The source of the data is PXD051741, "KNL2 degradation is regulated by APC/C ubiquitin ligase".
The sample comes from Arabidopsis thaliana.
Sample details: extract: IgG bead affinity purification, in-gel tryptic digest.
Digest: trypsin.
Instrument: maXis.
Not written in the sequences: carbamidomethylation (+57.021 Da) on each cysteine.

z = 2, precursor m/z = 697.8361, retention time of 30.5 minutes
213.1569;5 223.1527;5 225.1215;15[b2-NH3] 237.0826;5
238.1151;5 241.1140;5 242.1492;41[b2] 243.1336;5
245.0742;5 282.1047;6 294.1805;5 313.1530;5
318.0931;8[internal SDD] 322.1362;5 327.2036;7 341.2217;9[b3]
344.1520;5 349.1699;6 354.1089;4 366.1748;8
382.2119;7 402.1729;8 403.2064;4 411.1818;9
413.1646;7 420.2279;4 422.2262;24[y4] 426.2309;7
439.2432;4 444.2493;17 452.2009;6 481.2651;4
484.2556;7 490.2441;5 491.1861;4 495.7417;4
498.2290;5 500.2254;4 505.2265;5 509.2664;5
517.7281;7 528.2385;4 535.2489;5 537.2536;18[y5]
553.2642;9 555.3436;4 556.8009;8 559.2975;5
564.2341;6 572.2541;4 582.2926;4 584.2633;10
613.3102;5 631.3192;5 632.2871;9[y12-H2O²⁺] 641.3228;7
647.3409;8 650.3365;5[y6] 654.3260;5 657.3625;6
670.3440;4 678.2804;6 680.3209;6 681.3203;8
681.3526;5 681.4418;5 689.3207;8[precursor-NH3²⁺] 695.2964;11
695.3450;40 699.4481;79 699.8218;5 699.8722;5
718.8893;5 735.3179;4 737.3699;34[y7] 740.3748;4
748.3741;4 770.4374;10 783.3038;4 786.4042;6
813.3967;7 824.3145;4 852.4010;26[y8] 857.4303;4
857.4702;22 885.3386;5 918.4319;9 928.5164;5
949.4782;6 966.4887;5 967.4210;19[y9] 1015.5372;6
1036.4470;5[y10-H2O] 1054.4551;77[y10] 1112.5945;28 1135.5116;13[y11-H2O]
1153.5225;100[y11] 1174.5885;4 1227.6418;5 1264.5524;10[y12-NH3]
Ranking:
#1 LQVSDDSLDSSTK	secure, 99%
PTMs: none | Monoisotopic mass: 1393.6573 Da | Bond coverage: 8 of 12 | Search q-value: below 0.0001 | Precursor neutral mass: 1393.658 Da | Residues the ladder does not order: L1-Q2, S10-K13